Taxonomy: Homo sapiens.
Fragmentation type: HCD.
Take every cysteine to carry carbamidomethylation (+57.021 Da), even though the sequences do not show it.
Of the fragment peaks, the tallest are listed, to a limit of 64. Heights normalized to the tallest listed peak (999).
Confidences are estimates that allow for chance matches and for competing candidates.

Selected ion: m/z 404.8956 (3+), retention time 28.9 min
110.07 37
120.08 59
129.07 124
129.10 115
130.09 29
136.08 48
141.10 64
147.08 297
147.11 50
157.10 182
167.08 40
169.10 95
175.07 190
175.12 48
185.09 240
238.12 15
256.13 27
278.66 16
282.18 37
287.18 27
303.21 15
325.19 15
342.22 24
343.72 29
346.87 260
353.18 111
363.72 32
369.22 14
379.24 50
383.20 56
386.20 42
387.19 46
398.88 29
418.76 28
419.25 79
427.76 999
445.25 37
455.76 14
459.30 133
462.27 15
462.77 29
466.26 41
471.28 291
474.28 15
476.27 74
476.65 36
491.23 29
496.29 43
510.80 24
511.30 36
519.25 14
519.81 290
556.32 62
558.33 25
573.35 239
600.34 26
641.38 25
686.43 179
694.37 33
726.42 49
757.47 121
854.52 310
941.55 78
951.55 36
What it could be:
* SSPSPALNGVRK (prob. 99%)
Molecular formula: C51H89N17O17
Monoisotopic mass: 1211.6622 Da
Error: +2.3 ppm
Cleavages seen: 9 of 11
Source protein: Suppressor of cytokine signaling 6 (SOCS6, O14544)
Protein positions: 162-173
Organism: Homo sapiens
Order taken from the database: G9-V10
Peak assignments: 147.11 [y1], 303.21 [y2], 459.30 [y4], 573.35 [y5], 287.18 [y5^2], 686.43 [y6], 343.72 [y6^2], 757.47 [y7], 379.24 [y7^2], 854.52 [y8], 427.76 [y8^2], 941.55 [y9], 471.28 [y9^2], 519.81 [y10^2], 346.87 [y10^3], 175.07 [b2], 129.10 [y1-H2O], 130.09 [y1-NH3], 556.32 [y5-NH3], 278.66 [y5-NH3^2], 419.25 [y8-NH3^2], 462.27 [y9-H2O^2], 462.77 [y9-NH3^2], 510.80 [y10-H2O^2], 511.30 [y10-NH3^2], 147.08 [a2], 141.10 [internal-PA-CO], 157.10 [internal-GV], 167.08 [internal-SP-H2O], 169.10 [internal-PA], 185.09 [internal-SP], 238.12 [internal-SPA-H2O], 256.13 [internal-SPA], 282.18 [internal-PAL], 353.18 [internal-PSPA], 466.26 [internal-PSPAL]